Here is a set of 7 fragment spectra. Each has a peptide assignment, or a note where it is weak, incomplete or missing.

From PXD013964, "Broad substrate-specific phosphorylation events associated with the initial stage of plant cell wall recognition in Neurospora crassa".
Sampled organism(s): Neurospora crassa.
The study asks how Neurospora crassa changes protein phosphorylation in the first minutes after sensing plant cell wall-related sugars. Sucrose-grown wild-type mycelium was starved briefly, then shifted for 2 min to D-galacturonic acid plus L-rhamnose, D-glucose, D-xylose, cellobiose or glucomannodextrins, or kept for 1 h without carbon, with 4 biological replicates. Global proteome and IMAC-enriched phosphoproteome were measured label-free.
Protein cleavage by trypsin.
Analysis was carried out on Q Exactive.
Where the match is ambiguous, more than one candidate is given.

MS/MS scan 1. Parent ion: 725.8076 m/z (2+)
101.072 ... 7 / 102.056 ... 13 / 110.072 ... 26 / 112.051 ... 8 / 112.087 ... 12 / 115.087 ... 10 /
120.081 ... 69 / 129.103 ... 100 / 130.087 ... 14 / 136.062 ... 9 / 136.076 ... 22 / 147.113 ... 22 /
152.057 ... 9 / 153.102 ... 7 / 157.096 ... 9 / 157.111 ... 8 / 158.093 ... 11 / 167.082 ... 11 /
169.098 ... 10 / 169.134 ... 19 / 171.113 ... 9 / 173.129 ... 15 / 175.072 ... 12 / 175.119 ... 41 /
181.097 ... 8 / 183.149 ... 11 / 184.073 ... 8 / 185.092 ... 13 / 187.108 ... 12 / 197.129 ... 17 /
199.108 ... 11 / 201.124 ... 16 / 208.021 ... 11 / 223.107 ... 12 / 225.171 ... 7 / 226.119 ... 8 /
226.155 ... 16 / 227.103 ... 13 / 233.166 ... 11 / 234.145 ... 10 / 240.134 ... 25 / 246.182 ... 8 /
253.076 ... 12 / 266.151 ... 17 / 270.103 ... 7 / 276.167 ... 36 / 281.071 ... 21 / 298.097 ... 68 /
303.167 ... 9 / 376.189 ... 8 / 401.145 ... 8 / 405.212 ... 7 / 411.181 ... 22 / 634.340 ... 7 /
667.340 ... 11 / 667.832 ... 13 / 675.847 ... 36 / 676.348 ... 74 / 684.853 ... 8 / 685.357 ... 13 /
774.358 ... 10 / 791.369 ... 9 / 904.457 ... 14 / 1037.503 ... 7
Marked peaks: 102.06: imm(E) | 110.07: imm(H) | 120.08: imm(F) | 136.08: imm(Y) | 175.07: y2-H3PO4 | 270.10: a2 | 298.10: b2 | 303.17: y3-H3PO4 | 376.19: int(VFE) | 401.15: y3 | 405.21: int(FEK) | 411.18: b3 | 774.36: b6
Candidate: C(cam)HLTYVFEKS(ph)S [probable, 90%]
Species: Neurospora crassa | Observed mass: 1449.601 Da

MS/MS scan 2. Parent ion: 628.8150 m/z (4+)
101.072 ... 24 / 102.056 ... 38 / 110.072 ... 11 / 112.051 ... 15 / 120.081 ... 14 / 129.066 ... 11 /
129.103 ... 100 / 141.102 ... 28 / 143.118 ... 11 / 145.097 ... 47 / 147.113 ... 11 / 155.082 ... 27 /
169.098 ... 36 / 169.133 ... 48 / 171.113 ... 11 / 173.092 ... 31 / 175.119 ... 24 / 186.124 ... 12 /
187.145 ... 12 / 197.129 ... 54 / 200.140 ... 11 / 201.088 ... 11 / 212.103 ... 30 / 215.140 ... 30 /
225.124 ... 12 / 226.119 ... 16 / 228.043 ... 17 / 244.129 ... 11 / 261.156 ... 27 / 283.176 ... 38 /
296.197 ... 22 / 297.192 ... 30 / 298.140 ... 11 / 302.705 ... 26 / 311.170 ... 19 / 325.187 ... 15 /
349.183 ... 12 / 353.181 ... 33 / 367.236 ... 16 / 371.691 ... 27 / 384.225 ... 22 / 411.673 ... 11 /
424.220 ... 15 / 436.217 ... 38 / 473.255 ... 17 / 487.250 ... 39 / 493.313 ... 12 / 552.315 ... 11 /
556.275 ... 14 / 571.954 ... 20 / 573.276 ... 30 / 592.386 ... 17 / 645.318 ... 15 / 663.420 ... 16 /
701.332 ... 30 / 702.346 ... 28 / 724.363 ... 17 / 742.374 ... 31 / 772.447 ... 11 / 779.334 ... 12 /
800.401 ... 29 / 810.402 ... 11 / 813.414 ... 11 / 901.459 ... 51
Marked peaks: 102.06: imm(E) | 129.10: y1-H2O | 147.11: y1 | 244.13: y4++ | 261.16: y2 | 283.18: b3-H2O | 296.20: int(PVV) | 297.19: int(PAK) | 298.14: int(PAE) | 353.18: int(PASP) | 367.24: int(PVVA) | 371.69: y7++ | 384.23: b4-H3PO4 | 487.25: y4 | 493.31: int(PAKPV) | 552.32: b6-H3PO4 | 556.28: y5-H2O | 592.39: int(PAKPVV) | 645.32: y6 | 724.36: y7-H2O | 742.37: y7 | 779.33: b7 | 810.40: b8-H3PO4 | 813.41: y8
Candidate: KTAT(ph)PAEEAEPAKPVVAPASPENK [possible, 60%] or KT(ph)ATPAEEAEPAKPVVAPASPENK [unlikely, 30%]
Too few site-determining ions to place the modification firmly.
Species: Neurospora crassa | Observed mass: 2511.231 Da

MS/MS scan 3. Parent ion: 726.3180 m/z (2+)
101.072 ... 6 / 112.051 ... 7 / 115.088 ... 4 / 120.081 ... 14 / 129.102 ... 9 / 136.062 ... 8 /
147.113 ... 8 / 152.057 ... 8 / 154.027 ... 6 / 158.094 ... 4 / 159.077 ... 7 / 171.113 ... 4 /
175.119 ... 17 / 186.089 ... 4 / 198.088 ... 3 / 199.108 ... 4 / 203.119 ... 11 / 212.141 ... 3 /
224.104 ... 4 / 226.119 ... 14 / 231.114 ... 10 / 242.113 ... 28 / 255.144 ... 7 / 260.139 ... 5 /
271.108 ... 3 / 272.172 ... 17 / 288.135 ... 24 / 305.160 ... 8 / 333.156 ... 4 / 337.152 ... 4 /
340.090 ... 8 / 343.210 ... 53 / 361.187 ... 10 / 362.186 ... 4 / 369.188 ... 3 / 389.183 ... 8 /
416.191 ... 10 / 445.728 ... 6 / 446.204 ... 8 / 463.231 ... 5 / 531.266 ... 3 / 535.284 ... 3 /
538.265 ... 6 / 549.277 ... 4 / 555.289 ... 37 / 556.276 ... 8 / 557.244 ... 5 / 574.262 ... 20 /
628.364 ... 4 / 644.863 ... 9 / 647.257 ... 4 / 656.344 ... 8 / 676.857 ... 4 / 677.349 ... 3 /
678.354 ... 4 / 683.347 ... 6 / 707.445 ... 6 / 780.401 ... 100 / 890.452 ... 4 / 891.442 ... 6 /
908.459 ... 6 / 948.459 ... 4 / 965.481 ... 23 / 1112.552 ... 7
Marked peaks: 101.07: imm(Q) | 120.08: imm(F) | 158.09: y1-NH3 | 159.08: b2 | 175.12: y1 | 186.09: int(GQ) | 226.12: int(QP) | 242.11: b3-H3PO4 | 255.14: y2-NH3 | 272.17: y2 | 333.16: int(FGQ) | 340.09: b3 | 343.21: y3 | 389.18: b4-H3PO4 | 445.73: y8-H2O++ | 446.20: b5-H3PO4 | 538.27: y5-NH3 | 555.29: y5 | 574.26: b6-H3PO4 | 683.35: y6 | 780.40: y7 | 890.45: y8-H2O | 908.46: y8 | 948.46: y9-NH3 | 965.48: y9 | 1112.55: y10
Candidate: TGT(ph)FGQPQPDAPR [probable, 95%]
Species: Neurospora crassa | Observed mass: 1450.621 Da

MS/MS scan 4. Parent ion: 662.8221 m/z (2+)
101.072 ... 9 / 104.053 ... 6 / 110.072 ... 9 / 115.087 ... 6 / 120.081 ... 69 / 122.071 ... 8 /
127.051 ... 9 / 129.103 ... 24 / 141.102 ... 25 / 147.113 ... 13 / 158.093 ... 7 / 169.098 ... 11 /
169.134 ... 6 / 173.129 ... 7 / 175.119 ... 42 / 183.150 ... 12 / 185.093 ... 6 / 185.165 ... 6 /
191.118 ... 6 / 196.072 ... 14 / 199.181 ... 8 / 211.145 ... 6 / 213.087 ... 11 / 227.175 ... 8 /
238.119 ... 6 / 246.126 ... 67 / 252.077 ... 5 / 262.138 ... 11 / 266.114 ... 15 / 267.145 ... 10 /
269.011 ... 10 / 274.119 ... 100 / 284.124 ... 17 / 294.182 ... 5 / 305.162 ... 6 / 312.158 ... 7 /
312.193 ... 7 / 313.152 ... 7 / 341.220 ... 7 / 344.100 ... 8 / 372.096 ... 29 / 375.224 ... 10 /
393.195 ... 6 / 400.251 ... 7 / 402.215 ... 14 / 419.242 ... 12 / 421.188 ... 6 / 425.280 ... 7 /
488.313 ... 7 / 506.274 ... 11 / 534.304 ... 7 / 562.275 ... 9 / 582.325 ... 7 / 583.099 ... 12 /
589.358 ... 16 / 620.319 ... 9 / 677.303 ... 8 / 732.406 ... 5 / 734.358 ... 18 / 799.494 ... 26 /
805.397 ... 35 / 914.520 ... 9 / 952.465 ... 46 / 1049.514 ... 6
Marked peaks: 127.05: b2-H2O | 129.10: y1-H2O | 147.11: y1 | 262.14: y2 | 313.15: b4-H3PO4 | 375.22: y3 | 400.25: y7++ | 488.31: y4 | 589.36: y5 | 799.49: y7 | 914.52: y8
Candidate: GSS(ph)VDPITLLDK [possible, 45%] or GS(ph)SVDPITLLDK [possible, 45%]
Too few site-determining ions to place the modification firmly.
Species: Neurospora crassa | Observed mass: 1323.630 Da

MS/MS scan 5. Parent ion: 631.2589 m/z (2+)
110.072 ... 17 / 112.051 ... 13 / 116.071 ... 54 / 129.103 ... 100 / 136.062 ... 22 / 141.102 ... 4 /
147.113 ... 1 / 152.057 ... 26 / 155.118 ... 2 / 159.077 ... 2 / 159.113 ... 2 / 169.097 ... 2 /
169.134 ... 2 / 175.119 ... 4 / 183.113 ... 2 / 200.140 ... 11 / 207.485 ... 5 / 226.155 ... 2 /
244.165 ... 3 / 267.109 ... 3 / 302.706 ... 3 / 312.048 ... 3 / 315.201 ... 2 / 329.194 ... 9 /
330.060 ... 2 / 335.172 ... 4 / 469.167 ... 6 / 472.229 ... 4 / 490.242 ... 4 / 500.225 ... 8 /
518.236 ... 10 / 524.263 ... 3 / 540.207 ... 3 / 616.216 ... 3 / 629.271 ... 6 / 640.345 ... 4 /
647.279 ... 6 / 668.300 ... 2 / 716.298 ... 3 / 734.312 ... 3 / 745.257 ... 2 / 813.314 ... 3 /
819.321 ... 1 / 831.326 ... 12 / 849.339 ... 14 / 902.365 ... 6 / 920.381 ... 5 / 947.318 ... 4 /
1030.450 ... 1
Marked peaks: 110.07: imm(H) | 116.07: y1 | 226.16: y2-H2O | 244.17: y2 | 315.20: y3 | 469.17: int(HESD) | 518.24: b5-H3PO4 | 616.22: b5 | 647.28: b6-H3PO4 | 734.31: b7-H3PO4 | 745.26: b6 | 849.34: b8-H3PO4 | 920.38: b9-H3PO4 | 947.32: b8
Candidate: (pyro)-QSS(ph)LHESDAKP [possible, 50%] or (pyro)-QS(ph)SLHESDAKP [possible, 50%]
Too few site-determining ions to place the modification firmly.
Species: Neurospora crassa | Observed mass: 1260.503 Da

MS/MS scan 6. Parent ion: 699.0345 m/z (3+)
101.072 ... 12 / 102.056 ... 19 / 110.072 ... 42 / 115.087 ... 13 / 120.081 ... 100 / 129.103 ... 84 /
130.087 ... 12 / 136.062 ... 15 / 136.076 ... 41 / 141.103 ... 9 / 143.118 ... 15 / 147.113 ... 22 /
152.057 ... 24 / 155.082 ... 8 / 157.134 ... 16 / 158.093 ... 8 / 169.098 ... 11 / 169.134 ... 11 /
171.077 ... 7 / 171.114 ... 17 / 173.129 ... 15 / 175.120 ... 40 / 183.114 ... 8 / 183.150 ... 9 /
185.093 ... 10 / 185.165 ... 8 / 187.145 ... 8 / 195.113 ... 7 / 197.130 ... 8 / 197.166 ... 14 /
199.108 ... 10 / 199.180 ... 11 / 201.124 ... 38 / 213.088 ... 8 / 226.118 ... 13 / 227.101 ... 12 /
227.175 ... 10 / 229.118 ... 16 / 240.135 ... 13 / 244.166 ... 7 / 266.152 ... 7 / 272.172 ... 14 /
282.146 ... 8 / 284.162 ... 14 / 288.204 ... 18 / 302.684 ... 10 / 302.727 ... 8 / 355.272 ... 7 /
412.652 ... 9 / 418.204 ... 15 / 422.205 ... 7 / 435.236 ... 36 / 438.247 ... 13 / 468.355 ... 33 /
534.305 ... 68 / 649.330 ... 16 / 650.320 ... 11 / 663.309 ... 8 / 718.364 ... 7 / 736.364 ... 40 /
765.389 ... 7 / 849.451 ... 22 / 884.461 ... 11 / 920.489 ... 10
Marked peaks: 136.08: imm(Y) | 158.09: y1-NH3 | 169.13: b3-H2O++ | 175.12: y1 | 282.15: int(PPS) | 355.27: b3 | 418.20: y3-NH3 | 435.24: y3 | 468.36: b4 | 534.31: y4 | 649.33: y5 | 736.36: y6 | 765.39: y15-H3PO4++ | 849.45: y7 | 920.49: y8
Candidate: KLLLPPSAS(ph)TSALSDVPYR [unlikely, 35%] or KLLLPPS(ph)ASTSALSDVPYR [unlikely, 35%] or KLLLPPSASTS(ph)ALSDVPYR [unlikely, 20%] or KLLLPPSAST(ph)SALSDVPYR [unlikely, 15%]
Too few site-determining ions to place the modification firmly.
Species: Neurospora crassa | Observed mass: 2094.082 Da

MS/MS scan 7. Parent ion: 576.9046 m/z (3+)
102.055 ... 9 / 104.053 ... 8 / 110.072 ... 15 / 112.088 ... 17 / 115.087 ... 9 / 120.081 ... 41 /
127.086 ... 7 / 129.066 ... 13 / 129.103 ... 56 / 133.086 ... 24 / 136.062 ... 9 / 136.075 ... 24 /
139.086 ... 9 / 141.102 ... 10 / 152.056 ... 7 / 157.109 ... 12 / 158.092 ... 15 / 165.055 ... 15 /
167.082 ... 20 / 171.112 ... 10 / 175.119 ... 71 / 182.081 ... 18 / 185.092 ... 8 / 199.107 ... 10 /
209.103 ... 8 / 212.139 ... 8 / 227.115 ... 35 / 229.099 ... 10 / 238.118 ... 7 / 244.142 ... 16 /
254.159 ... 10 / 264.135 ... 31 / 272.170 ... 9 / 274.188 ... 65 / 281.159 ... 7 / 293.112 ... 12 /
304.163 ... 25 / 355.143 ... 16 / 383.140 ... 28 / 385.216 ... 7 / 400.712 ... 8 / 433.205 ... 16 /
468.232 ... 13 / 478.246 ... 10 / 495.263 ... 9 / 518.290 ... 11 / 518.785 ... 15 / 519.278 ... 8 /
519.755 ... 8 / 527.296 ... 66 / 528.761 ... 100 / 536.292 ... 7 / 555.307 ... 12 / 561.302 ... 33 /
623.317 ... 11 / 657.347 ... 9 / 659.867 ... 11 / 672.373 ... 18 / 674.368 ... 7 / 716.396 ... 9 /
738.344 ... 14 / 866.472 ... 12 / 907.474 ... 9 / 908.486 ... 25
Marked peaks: 112.09: imm(R-NH3) | 120.08: imm(F) | 157.11: y1-H2O | 158.09: y1-NH3 | 175.12: y1 | 274.19: y2 | 623.32: y5 | 738.34: y6
Candidate: SSSRS(ph)PT(ph)KDSFDVR [unlikely, 20%] or S(ph)SSRS(ph)PTKDSFDVR [unlikely, 20%] or SSS(ph)RS(ph)PTKDSFDVR [unlikely, 10%] or S(ph)SSRSPT(ph)KDSFDVR [unlikely, 10%]
Too few site-determining ions to place the modification firmly.
Observed mass: 1727.692 Da